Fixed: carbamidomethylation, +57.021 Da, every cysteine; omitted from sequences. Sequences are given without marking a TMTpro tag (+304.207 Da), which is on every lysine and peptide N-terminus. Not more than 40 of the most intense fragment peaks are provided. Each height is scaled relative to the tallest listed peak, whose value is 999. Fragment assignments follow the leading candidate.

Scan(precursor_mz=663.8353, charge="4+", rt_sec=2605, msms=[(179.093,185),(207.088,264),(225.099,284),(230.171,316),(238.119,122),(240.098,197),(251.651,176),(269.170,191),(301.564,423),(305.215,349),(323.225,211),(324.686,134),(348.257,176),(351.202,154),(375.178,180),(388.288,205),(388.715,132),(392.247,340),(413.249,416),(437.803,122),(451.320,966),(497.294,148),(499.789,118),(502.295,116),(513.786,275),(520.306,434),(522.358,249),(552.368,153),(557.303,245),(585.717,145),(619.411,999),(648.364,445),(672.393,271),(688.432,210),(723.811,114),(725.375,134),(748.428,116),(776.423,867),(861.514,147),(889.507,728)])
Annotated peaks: 207.088 internal HS-H2O, 225.099 internal HS, 305.215 intact tag, 392.247 b_1, 413.249 y_5-H3PO4++, 451.320 y_1, 497.294 y_7-H3PO4++, 502.295 b_2-H2O, 513.786 b_6++, 520.306 b_2, 522.358 y_2, 557.303 b_7++, 619.411 y_3, 648.364 b_3, 688.432 y_4-H3PO4, 748.428 a_4, 776.423 b_4, 861.514 a_5, 889.507 b_5
Proposed peptide: SQQQLHSPALS(ph)PAHS(ph)PAK (90%) or SQQQLHS(ph)PALSPAHS(ph)PAK (10%)
The site of the modification is ambiguous.
Modified residues: phosphorylation on S11 and phosphorylation on S15
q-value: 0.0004
Species: Mus musculus
Precursor neutral mass: 2651.312 Da

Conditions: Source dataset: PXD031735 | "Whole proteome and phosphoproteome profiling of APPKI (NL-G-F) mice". Organism of origin: Mus musculus. Recorded for this sample: material: brain. The digesting enzyme was trypsin. Instrument: Q Exactive HF, HCD.